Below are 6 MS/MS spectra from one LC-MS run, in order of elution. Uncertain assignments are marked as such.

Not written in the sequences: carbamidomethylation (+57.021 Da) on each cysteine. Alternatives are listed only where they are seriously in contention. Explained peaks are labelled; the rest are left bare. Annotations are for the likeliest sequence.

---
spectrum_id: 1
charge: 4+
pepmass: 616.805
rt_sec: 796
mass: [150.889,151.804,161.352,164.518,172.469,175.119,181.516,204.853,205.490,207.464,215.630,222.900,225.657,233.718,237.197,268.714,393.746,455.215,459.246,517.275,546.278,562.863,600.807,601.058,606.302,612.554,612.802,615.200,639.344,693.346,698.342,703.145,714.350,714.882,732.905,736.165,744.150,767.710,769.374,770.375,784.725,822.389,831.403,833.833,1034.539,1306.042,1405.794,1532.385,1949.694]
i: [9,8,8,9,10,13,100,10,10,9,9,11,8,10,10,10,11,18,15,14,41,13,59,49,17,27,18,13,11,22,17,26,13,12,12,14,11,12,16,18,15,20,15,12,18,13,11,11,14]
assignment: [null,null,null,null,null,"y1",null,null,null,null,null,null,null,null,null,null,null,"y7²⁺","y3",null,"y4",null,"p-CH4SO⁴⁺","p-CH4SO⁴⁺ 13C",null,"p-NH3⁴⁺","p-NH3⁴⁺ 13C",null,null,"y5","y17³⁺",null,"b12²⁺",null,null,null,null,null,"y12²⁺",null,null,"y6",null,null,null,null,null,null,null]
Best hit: NTRPPTM(+15.99)IKEQDKSEFSHFR (0.90)
Backbone bonds with an ion: 9 of 19; Species: Chlamydomonas reinhardtii

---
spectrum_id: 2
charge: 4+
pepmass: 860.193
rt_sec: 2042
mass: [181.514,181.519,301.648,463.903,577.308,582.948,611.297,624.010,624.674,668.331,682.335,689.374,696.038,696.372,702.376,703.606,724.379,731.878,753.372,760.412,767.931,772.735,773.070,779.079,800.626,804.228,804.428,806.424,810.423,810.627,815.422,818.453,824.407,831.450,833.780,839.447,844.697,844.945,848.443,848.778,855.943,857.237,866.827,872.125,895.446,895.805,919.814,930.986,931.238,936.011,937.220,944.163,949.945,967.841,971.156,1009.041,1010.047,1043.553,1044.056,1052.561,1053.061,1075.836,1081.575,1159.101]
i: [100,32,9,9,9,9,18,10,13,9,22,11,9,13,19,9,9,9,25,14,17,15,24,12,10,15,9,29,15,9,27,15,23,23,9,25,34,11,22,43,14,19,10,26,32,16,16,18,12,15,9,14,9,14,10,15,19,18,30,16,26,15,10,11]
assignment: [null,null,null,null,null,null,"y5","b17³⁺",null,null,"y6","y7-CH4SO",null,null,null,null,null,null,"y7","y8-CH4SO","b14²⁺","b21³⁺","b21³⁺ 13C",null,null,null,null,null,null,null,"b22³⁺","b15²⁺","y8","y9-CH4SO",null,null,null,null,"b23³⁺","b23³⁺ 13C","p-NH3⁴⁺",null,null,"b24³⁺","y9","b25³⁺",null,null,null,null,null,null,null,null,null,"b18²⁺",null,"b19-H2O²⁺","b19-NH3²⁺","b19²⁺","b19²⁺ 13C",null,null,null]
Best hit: GLMLQLVRPRPGTDTPHFSPDQVAAAAAFM(+15.99)AR (0.90)
Backbone bonds with an ion: 12 of 31; Species: Chlamydomonas reinhardtii

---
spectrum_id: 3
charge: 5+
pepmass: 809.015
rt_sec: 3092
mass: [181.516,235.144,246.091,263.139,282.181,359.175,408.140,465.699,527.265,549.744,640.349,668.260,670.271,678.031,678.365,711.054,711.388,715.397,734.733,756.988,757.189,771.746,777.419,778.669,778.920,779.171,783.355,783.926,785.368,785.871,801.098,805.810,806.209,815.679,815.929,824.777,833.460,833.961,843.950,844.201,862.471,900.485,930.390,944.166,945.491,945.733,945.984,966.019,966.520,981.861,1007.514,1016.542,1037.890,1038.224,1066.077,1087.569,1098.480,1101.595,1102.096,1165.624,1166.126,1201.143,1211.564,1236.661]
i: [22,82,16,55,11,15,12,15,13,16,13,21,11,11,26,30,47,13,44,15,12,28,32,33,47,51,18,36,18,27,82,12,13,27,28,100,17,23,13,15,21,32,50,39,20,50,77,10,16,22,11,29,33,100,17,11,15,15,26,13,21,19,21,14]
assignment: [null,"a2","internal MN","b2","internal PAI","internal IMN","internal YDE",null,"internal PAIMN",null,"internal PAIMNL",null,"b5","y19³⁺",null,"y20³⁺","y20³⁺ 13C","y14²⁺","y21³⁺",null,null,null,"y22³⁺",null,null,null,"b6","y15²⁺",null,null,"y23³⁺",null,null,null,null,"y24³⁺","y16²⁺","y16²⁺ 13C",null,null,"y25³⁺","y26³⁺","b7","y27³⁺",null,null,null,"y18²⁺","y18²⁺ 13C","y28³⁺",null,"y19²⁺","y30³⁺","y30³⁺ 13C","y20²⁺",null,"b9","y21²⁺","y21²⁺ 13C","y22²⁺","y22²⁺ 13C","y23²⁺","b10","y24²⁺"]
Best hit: YVYDELM(+15.99)PAIMNLAAQAVTQHVHGSGALLQQTGSVRR (0.98)
Backbone bonds with an ion: 18 of 36; Species: Chlamydomonas reinhardtii

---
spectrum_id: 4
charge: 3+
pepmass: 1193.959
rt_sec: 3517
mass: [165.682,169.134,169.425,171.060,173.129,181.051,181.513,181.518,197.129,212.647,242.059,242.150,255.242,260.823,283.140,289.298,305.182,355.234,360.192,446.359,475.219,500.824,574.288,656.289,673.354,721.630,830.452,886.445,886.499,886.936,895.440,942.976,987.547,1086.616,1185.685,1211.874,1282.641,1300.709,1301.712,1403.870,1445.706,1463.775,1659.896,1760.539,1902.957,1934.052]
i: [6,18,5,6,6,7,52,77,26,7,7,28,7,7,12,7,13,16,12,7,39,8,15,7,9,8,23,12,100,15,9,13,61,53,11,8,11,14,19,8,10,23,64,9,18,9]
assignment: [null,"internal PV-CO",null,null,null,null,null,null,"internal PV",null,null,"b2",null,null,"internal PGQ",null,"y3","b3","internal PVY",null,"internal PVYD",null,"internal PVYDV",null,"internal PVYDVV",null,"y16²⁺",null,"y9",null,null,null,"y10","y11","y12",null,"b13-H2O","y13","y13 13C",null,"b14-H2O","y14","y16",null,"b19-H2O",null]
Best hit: LQLFGGSDNTGPLYVTGSIPVYDVVTPGQSIVSAK (0.90)
Backbone bonds with an ion: 10 of 34

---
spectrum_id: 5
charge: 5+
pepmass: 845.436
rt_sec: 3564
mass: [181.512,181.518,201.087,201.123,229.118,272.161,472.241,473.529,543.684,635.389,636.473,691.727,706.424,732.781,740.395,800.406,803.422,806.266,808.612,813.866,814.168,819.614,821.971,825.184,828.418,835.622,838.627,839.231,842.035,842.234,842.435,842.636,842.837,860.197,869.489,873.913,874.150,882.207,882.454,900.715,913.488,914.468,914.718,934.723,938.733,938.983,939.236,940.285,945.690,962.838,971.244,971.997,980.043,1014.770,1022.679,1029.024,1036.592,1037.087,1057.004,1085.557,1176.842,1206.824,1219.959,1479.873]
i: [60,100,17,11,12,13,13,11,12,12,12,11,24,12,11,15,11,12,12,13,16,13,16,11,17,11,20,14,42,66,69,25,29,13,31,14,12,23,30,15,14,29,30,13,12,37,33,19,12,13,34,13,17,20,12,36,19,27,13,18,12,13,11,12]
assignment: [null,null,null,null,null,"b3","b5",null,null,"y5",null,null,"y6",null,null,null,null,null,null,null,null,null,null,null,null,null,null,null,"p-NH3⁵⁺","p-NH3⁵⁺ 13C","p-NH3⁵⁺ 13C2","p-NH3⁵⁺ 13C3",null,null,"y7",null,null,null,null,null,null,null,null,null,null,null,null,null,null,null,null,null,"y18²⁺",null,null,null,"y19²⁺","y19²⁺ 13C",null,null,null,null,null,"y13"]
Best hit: IGTAEVESALTEHPDCAEAAVIGVDHALKGQAIYAFVTLR (0.60)

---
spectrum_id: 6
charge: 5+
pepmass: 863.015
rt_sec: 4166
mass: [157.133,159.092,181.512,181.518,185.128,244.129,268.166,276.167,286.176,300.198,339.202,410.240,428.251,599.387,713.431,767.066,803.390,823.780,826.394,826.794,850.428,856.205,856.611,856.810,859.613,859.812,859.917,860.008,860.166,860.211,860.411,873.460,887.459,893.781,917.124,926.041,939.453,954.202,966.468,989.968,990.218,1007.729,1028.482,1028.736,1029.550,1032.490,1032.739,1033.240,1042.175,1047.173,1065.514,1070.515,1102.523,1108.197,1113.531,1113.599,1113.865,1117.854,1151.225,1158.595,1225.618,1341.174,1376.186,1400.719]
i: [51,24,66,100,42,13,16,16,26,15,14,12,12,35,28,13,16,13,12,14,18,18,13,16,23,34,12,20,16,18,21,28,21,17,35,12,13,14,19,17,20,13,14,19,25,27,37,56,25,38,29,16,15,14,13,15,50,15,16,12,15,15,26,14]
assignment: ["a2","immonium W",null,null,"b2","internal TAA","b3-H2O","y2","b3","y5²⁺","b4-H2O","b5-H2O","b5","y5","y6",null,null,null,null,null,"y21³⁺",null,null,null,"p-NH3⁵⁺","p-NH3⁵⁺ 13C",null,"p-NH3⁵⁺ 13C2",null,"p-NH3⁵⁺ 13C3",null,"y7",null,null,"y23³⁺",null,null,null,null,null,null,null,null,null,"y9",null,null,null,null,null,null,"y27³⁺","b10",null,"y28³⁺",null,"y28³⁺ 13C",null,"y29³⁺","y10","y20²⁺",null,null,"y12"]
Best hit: ALTAAMDWLEANQM(+15.99)AEVEEFEHHLKELEGVCNPIITR (0.85)
Backbone bonds with an ion: 16 of 36; Species: Chlamydomonas reinhardtii

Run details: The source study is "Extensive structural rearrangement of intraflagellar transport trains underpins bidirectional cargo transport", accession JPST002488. Sample organism: Chlamydomonas reinhardtii. Sample details: strain: CC-4422 (dhc1b-3, mt+); genotype: dhc1b-3 temperature-sensitive dynein-2 heavy chain mutant; material: cilia; treatment: 34 °C for 10 hours, in situ DSSO cross-linking; medium: Tris-acetate-phosphate (TAP); extract: DSSO cross-linked peptides, size exclusion chromatography fraction; fraction: SEC B2. The sample was digested using trypsin. Instrument = Orbitrap Eclipse.